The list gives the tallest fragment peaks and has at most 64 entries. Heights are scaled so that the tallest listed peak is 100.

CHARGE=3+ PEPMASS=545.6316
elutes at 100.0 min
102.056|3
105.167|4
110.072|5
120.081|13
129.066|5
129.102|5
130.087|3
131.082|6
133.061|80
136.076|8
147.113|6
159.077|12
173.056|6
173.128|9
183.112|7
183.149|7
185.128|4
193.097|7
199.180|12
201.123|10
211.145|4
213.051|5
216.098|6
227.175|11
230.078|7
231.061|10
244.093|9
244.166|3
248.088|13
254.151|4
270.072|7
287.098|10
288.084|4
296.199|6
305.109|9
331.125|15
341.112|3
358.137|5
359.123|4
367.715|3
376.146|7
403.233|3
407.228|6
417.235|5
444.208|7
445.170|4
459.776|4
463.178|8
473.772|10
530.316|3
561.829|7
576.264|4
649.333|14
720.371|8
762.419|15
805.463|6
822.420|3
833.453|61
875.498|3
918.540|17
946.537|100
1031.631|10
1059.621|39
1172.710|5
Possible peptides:
1. LYRTDLALILSAGDN, 99%
Molecular formula: C72H119N19O24
Monoisotopic mass: 1633.8675 Da
Error: +3.3 ppm
Matched intensity: 81%
Backbone bonds with an ion: 10 of 14
Source protein: Calbindin (Calb1, P12658)
Protein positions: 247-261
Species: Mus musculus
Precursor neutral mass: 1633.873 Da
Residues the ladder does not order: L1-D5
Peak identities:
ion	m/z
b8	946.537
y1	133.061
b7	833.453
b9	1059.621
a8	918.540
int. SAGD	331.125
b6	762.419
b5	649.333
y2	248.088
int. SA	159.077
int. LI-28	199.180
int. LI	227.175
int. LS	201.123
a9	1031.631
y3-18	287.098
y2-17	231.061
b8^2	473.772
int. AGD	244.093
int. LS-28	173.128
y3	305.109
Imm-Y	136.076
y5	463.178
y4	376.146
int. LS-18	183.112
y2-18	230.078
int. SA-28	131.082
int. GD	173.056
a7	805.463
int. SAG	216.098
b7^2	417.235
y4-18	358.137
b10	1172.710
int. AG	129.066
y6	576.264
y4-17	359.123
y3-17	288.084
y5-18	445.170
int. LA	185.128
b9^2	530.316

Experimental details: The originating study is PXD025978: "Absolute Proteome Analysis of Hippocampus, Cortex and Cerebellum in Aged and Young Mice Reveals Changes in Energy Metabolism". The sample under study is from Mus musculus. Conditions of this sample: strain: C57BL/10J; extract: SDS lysate, MED FASP LysC and trypsin digest. Digestion enzyme: trypsin. Instrument used: Q Exactive HF. Fragmentation used: HCD.